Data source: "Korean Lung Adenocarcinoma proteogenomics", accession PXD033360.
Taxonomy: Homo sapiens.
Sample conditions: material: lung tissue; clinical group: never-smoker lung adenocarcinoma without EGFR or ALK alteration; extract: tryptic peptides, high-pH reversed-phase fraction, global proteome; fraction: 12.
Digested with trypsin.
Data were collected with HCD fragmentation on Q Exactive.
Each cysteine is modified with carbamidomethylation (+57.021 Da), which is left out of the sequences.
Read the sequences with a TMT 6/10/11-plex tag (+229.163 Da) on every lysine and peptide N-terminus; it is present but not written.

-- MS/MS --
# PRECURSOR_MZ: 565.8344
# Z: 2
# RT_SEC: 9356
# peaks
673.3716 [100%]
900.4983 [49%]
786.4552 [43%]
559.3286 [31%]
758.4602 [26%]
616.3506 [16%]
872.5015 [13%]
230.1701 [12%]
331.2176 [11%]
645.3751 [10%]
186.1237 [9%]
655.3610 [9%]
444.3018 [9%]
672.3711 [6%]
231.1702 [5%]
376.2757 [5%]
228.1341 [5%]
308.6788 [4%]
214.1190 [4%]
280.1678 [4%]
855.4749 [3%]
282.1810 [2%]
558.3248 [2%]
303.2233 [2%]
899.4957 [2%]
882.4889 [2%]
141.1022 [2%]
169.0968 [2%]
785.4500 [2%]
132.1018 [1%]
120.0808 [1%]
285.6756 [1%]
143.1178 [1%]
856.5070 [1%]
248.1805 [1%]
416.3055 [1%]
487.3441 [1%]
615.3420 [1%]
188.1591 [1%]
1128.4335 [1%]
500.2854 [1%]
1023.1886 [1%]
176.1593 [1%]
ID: TLDGGLNVI - very strong, 99%
Modified residues: only the fixed ones; Molecular formula: C47[13C]4H88N11[15N]O16; Calculated monoisotopic mass: 1129.6546 Da; Mass error: -0.3 ppm; Taxon: Homo sapiens
Identified fragments:
b5 673.3716
b7 900.4983
b6 786.4552
b3 559.3286
a6 758.4602
b4 616.3506
a7 872.5015
intact tag 230.1701
b1 331.2176
a5 645.3751
int. NV-CO 186.1237
b5-H2O 655.3610
b2 444.3018
y2 231.1702
int. LN 228.1341
int. NV 214.1190
a1 303.2233
b7-H2O 882.4889
y1 132.1018
a2 416.3055